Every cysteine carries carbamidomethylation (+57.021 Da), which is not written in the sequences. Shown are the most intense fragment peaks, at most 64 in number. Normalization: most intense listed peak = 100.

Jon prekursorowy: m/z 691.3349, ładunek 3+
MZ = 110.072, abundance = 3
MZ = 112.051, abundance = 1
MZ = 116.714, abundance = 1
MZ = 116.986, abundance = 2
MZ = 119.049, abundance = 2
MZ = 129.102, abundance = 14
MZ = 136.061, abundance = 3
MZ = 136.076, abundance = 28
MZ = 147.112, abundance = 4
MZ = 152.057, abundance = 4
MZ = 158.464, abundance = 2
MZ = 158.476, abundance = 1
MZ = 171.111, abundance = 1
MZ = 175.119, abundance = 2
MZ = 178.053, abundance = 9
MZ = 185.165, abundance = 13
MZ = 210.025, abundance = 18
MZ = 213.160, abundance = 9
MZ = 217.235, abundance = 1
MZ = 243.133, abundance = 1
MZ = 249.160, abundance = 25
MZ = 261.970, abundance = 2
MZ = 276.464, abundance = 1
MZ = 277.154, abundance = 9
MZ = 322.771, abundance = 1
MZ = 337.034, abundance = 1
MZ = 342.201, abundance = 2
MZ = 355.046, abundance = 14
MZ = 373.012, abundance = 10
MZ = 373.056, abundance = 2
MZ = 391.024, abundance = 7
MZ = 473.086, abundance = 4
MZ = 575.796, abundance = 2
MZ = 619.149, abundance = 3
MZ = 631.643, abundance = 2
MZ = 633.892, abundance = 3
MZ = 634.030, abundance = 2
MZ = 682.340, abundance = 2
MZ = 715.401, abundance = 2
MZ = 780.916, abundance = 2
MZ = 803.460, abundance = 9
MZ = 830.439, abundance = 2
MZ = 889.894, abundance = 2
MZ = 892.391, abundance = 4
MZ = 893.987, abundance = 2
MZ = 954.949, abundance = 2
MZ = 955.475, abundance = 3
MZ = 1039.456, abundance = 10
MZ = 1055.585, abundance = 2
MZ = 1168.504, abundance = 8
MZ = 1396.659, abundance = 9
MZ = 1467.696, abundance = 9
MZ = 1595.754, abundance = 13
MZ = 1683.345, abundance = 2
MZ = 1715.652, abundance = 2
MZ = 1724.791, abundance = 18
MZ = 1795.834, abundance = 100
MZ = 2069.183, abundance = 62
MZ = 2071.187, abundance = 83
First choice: YLAEQAMDRANSYVIGDR (prob. 90%)
Molecular formula: C88H138N26O30S; Monoisotopic mass: 2070.9793 Da; Mass error: +1.7 ppm; Share of listed intensity explained: 39%; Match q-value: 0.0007; Order not shown by the fragments: Y1-L2, M7-D8, R9-D17
Peak assignments:
MZ = 110.072, abundance = 3, ann = ?
MZ = 112.051, abundance = 1, ann = ?
MZ = 116.714, abundance = 1, ann = ?
MZ = 116.986, abundance = 2, ann = ?
MZ = 119.049, abundance = 2, ann = ?
MZ = 129.102, abundance = 14, ann = ?
MZ = 136.061, abundance = 3, ann = ?
MZ = 136.076, abundance = 28, ann = imm(Y)
MZ = 147.112, abundance = 4, ann = ?
MZ = 152.057, abundance = 4, ann = ?
MZ = 158.464, abundance = 2, ann = ?
MZ = 158.476, abundance = 1, ann = ?
MZ = 171.111, abundance = 1, ann = ?
MZ = 175.119, abundance = 2, ann = y1
MZ = 178.053, abundance = 9, ann = ?
MZ = 185.165, abundance = 13, ann = ?
MZ = 210.025, abundance = 18, ann = ?
MZ = 213.160, abundance = 9, ann = ?
MZ = 217.235, abundance = 1, ann = ?
MZ = 243.133, abundance = 1, ann = ?
MZ = 249.160, abundance = 25, ann = a2
MZ = 261.970, abundance = 2, ann = ?
MZ = 276.464, abundance = 1, ann = ?
MZ = 277.154, abundance = 9, ann = b2
MZ = 322.771, abundance = 1, ann = ?
MZ = 337.034, abundance = 1, ann = ?
MZ = 342.201, abundance = 2, ann = ?
MZ = 355.046, abundance = 14, ann = ?
MZ = 373.012, abundance = 10, ann = ?
MZ = 373.056, abundance = 2, ann = ?
MZ = 391.024, abundance = 7, ann = ?
MZ = 473.086, abundance = 4, ann = ?
MZ = 575.796, abundance = 2, ann = y10²⁺
MZ = 619.149, abundance = 3, ann = ?
MZ = 631.643, abundance = 2, ann = ?
MZ = 633.892, abundance = 3, ann = ?
MZ = 634.030, abundance = 2, ann = ?
MZ = 682.340, abundance = 2, ann = ?
MZ = 715.401, abundance = 2, ann = ?
MZ = 780.916, abundance = 2, ann = ?
MZ = 803.460, abundance = 9, ann = ?
MZ = 830.439, abundance = 2, ann = ?
MZ = 889.894, abundance = 2, ann = ?
MZ = 892.391, abundance = 4, ann = ?
MZ = 893.987, abundance = 2, ann = ?
MZ = 954.949, abundance = 2, ann = ?
MZ = 955.475, abundance = 3, ann = ?
MZ = 1039.456, abundance = 10, ann = ?
MZ = 1055.585, abundance = 2, ann = ?
MZ = 1168.504, abundance = 8, ann = ?
MZ = 1396.659, abundance = 9, ann = y12
MZ = 1467.696, abundance = 9, ann = y13
MZ = 1595.754, abundance = 13, ann = y14
MZ = 1683.345, abundance = 2, ann = ?
MZ = 1715.652, abundance = 2, ann = ?
MZ = 1724.791, abundance = 18, ann = y15
MZ = 1795.834, abundance = 100, ann = y16
MZ = 2069.183, abundance = 62, ann = ?
MZ = 2071.187, abundance = 83, ann = ?

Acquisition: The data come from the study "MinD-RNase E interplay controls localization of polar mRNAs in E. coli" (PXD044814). The sample was sourced from Escherichia coli. Digested with trypsin. Acquired on Q Exactive Plus. Note that fragments of known charge are reported as if singly charged.